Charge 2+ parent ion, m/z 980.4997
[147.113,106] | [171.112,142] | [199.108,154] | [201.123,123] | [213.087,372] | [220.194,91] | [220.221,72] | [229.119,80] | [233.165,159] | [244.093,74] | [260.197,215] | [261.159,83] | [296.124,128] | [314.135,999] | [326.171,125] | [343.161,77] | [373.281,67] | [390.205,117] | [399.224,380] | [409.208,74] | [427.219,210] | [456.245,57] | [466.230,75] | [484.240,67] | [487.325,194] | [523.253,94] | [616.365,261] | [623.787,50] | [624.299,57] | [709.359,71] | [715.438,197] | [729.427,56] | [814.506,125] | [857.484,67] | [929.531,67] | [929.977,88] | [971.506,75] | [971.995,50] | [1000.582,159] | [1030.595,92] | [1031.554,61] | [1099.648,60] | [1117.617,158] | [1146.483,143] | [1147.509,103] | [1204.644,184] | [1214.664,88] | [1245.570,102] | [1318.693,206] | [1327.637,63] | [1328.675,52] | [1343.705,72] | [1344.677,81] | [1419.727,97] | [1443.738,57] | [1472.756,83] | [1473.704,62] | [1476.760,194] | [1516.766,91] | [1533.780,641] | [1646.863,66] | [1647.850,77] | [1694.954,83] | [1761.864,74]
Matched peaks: 147.11 [y1], 260.20 [y2], 373.28 [y3], 487.33 [y4], 616.37 [y5], 715.44 [y6], 814.51 [y7], 929.53 [y8], 1117.62 [y10], 1204.64 [y11], 1318.69 [y12], 1419.73 [y13], 1476.76 [y14], 1533.78 [y15], 1646.86 [y16], 929.98 [y18²⁺], 199.11 [b2], 314.14 [b3], 427.22 [b4], 484.24 [b5], 1146.48 [b12], 1245.57 [b13], 1516.77 [y15-NH3], 296.12 [b3-H2O], 409.21 [b4-H2O], 466.23 [b5-H2O], 523.25 [b6-H2O], 624.30 [b7-H2O], 171.11 [a2], 399.22 [a4], 456.25 [a5], 971.51 [parent-H2O²⁺], 972.00 [parent-NH3²⁺], 201.12 [int. DI-CO], 213.09 [int. PD], 229.12 [int. DI], 244.09 [int. EN], 326.17 [int. PDI], 343.16 [int. VEN]
Match: TPDIGGTNSSTDVVENILK (0.99)
Modified residues: none | Elemental formula: C82H138N22O33 | Matched intensity: 76% | Bond coverage: 17 of 18 | From protein: Isocitrate dehydrogenase (NAD(+)) 3 non-catalytic subunit gamma, isoform A (Idh3g, Q8MT18)

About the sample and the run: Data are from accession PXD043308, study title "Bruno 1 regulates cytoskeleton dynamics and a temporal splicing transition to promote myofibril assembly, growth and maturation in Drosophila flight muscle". The sample comes from Drosophila melanogaster. Sample details: material: flight muscle. Digestion enzyme: trypsin. The spectra come from Q Exactive HF, and fragmentation was by HCD.